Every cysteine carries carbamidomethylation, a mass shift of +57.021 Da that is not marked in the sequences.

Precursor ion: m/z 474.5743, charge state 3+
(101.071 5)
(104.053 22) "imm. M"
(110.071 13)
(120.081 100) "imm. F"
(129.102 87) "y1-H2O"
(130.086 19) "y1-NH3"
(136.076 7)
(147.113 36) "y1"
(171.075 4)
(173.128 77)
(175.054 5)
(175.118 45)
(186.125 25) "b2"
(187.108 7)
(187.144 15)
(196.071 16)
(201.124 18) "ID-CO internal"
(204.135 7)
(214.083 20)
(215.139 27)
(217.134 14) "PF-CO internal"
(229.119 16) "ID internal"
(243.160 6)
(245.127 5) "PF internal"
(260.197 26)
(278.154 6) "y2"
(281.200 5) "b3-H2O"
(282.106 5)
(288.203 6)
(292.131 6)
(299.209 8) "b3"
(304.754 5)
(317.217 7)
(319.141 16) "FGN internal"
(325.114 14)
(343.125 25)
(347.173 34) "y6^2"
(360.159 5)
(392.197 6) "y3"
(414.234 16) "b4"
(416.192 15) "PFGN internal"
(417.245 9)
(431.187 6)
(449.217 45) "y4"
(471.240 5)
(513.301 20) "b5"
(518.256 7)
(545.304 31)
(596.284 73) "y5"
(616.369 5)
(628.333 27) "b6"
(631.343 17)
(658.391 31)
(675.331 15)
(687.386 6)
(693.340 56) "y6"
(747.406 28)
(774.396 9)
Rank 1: GKIDVDTPFGNMK (99%)
Theoretical neutral mass: 1420.7021 Da | Precursor mass error: -0.7 ppm | Explained intensity: 56% | Bonds covered: 11 of 12 | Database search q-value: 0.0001

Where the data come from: Protein digestion was performed with trypsin. Acquisition instrument: Q Exactive.